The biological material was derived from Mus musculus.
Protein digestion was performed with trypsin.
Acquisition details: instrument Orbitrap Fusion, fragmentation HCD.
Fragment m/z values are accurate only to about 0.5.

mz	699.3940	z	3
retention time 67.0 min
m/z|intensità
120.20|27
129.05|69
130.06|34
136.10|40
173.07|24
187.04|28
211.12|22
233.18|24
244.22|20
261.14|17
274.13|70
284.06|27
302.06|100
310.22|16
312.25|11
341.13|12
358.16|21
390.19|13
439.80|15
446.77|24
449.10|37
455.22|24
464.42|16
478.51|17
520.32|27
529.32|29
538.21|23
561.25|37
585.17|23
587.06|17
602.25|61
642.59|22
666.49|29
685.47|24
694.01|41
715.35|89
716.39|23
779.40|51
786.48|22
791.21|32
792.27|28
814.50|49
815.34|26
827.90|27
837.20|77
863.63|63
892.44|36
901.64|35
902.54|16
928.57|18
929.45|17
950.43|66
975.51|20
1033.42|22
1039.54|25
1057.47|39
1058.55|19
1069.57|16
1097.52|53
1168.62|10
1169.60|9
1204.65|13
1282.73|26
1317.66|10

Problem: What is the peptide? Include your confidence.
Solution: RALNFLVNEFLLKNNYK
Confidence: 0.99

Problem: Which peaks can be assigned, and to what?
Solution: 129.05: a1 or y1-H2O | 136.10: imm Y | 211.12: b2-NH3 | 302.06: b5^2 | 310.22: y2 | 341.13: b3 | 358.16: b6^2 | 390.19: y6^2 or y9^3 | 446.77: y7^2 | 455.22: b4 | 529.32: b9^2 | 538.21: y4 | 585.17: y9^2 or b5-NH3 | 602.25: b5 | 715.35: b6 | 716.39: b6 M+1 | 779.40: y6 | 814.50: b7 | 815.34: b7 M+1 | 827.90: b14-H2O^2 | 837.20: b14^2 | 892.44: y7 | 928.57: b8 | 975.51: b16^2 | 1039.54: y8 | 1057.47: b9 | 1058.55: b9 M+1 | 1168.62: y9 | 1169.60: y9 M+1 | 1204.65: b10 | 1282.73: y10 | 1317.66: b11

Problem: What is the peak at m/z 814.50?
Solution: The ion b7 accounts for m/z 814.50: the first 7 residues (RALNFLV), charge 1+.